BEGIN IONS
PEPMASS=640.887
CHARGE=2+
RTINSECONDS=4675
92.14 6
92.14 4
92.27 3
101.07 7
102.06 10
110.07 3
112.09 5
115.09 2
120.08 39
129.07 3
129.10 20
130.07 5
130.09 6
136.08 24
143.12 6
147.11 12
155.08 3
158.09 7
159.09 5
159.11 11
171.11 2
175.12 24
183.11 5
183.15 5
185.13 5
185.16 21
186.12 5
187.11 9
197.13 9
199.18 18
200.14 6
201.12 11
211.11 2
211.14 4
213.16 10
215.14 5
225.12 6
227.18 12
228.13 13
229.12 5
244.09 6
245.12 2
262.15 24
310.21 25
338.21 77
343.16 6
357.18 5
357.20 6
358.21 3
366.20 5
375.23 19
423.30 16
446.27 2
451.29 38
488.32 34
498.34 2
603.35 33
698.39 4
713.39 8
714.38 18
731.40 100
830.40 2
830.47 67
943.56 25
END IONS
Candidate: [Gln->pyro-Glu]-QLILVQDILSR
Probability: 99%
Runners-up: none in contention
Modified residues: cyclisation to pyroglutamate on the N-terminus; Explained intensity: 76%; Protein match: Triosephosphate isomerase (tpiA, B5Y8I1); Organism: Coprothermobacter proteolyticus; Observed mass: 1279.759 Da; Residues whose order the peaks leave open: Q1-L2
Interpreted peaks: y1 (175.12), y2 (262.15), y3 (375.23), y4 (488.32), y5 (603.35), y6 (731.40), y6²⁺ (366.20), y7 (830.47), y8 (943.56), b2 (225.12), b3 (338.21), b4 (451.29), y1-NH3 (158.09), y2-NH3 (245.12), y3-NH3 (358.21), y6-H2O (713.39), y6-NH3 (714.38), y6-H2O²⁺ (357.20), a2 (197.13), a3 (310.21), a4 (423.30), internal LS-H2O (183.11), internal LV-CO (185.16), internal LI-CO (199.18), internal VQ-CO (200.14), internal LS (201.12), internal LV (213.16), internal LI (227.18), internal VQ (228.13), internal DI (229.12), internal QD (244.09), internal VQD (343.16), internal QDI (357.18), immonium Q (101.07), immonium R-NH3 (112.09)

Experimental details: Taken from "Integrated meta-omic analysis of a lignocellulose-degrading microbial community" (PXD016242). Recorded for this sample: organism: SEM1b microbial consortium (Ruminiclostridium thermocellum, Coprothermobacter proteolyticus, Methanothermobacter thermautotrophicus and others); material: cells from culture; medium: spruce cellulose medium; time: 23 h. Proteolytic enzyme: trypsin. Fragmentation: HCD; instrument: Q Exactive.